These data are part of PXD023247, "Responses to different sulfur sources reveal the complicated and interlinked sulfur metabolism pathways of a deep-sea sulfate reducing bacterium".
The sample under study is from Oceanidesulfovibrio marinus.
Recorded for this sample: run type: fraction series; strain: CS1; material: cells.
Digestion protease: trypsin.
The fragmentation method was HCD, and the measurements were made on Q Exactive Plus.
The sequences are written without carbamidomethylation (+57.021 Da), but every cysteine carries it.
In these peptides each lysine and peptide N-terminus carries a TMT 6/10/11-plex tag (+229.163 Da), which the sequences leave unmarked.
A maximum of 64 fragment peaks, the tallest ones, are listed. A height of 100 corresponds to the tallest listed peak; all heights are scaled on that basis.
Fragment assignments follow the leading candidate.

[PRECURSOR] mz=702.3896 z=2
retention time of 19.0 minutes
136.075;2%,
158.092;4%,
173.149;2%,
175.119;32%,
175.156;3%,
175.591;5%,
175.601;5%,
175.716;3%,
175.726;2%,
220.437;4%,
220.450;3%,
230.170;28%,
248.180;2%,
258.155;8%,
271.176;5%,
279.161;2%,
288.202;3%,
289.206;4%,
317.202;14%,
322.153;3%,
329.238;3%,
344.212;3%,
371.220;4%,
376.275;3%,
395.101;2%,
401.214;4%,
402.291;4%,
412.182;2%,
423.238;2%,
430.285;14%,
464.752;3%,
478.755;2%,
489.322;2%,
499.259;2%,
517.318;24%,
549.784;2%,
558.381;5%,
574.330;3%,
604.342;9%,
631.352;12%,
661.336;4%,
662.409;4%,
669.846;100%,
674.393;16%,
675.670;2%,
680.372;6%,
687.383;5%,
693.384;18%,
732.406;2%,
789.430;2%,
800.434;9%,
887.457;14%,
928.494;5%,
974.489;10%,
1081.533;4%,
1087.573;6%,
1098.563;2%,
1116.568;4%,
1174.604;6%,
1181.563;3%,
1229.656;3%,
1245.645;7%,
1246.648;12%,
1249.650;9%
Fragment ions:
- 175.12: y1 +R
- 288.20: y2 +I
- 604.34: y5 +QST
- 887.46: y8 +PGE
- 974.49: y9 +S
- 1087.57: y10 +L
- 317.20: b1 +S
- 430.29: b2 +L
- 517.32: b3 +S
- 800.43: b6 +PGE
- 928.49: b7 +Q
- 1116.57: b9 +ST
- 1229.66: b10 +I
- 158.09: y1-17
- 271.18: y2-17
- 1098.56: b9-18
- 289.21: a1
- 402.29: a2
- 489.32: a3
- 693.38: precursor-18^2
- 412.18: internal PGEQ
- 230.17: whole tag
Candidates:
#1 SLSPGEQSTIR	confident
Modifications: only the fixed ones | Chemical formula: C56[13C]4H103N16[15N]O21 | Error: +2.0 ppm | Matched intensity: 44% | Bond coverage: 7 of 10 | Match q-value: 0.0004 | Species: Oceanidesulfovibrio marinus | Precursor neutral mass: 1402.765 Da | Termini: one end was not made by the enzyme | Stretches of unproven order: P4-E6, S8-T9